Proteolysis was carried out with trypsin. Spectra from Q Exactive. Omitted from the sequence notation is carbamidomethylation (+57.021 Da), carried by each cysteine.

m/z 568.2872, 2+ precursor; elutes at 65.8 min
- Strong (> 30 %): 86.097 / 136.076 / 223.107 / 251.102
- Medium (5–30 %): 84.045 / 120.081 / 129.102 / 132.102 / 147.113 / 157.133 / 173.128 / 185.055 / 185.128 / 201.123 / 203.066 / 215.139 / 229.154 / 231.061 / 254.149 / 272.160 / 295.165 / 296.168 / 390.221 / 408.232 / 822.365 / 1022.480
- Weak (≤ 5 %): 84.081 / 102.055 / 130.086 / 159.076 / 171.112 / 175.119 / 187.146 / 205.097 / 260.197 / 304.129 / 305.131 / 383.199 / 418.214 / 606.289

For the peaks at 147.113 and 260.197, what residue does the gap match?
gap=113.084; residue=leucine or isoleucine (L/I); residue mass=113.084

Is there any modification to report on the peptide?
The answer is no.

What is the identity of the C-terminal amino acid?
Lysine, K.

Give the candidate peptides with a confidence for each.
* ISITDCGELK (confidence 99%)

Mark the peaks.
86.097: imm(L/I), 173.128: a2+, 129.102: y1-H2O+, 201.123: b2+, 822.365: y7+, 147.113: y1+, 84.045: imm(E-H2O), 1022.480: y9+, 130.086: y1-NH3+, 84.081: imm(K-NH3), 606.289: y5+, 102.055: imm(E), 260.197: y2+

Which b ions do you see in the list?
b2.